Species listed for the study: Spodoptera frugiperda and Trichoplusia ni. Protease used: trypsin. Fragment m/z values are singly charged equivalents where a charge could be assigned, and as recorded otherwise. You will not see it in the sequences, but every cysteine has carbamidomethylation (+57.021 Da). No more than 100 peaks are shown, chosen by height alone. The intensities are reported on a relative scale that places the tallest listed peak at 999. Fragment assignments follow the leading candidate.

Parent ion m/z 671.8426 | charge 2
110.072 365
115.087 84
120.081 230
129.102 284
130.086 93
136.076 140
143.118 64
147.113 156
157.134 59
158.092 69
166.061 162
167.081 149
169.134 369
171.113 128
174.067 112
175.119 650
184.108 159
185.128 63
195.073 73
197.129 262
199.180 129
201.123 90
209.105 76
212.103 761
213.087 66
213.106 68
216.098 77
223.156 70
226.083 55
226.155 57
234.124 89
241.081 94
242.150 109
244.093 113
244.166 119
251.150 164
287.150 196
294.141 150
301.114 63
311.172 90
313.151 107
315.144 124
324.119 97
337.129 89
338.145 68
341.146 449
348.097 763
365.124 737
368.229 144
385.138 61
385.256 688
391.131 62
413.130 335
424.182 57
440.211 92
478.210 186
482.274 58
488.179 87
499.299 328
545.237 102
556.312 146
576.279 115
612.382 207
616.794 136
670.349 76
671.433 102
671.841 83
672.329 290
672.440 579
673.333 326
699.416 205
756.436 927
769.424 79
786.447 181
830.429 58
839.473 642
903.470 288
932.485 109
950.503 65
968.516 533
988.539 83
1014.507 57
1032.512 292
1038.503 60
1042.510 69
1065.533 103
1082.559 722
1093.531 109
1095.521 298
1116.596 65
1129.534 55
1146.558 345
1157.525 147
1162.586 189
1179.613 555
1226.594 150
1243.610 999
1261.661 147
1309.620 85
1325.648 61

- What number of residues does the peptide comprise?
  Residues: 12.

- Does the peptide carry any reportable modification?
  Yes. To be listed: oxidation on M5.

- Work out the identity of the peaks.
  * 1243.610 = y11
* 756.436 = y7
* 1082.559 = y10-CH4SO
* 385.256 = y3
* 175.119 = y1
* 839.473 = y8-CH4SO
* 1179.613 = y11-CH4SO
* 968.516 = y9-CH4SO
* 341.146 = int PNE
* 169.134 = a2
* 1146.558 = y10
* 499.299 = y4
* 1032.512 = y9
* 903.470 = y8
* 197.129 = b2
* 612.382 = y5
* 699.416 = y6
* 294.141 = b3-NH3
* 1226.594 = y11-NH3
* 368.229 = y3-NH3
* 440.211 = b4
* 311.172 = b3
* 488.179 = int PNEM(ox)
* 671.841 = parent++
* 158.092 = y1-NH3
* 391.131 = int NEM(ox)
* 482.274 = y4-NH3
* 1014.507 = y9-H2O
* 1129.534 = y10-NH3

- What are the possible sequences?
  1) VPNEM(ox)GSLNPLR 0.99

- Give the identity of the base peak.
  Ion y11 is the peak at m/z 1243.610: the last 11 residues (PNEMGSLNPLR), charge 1+.

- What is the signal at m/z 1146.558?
  m/z 1146.558, ion y10, the last 10 residues (NEMGSLNPLR), charge 1+.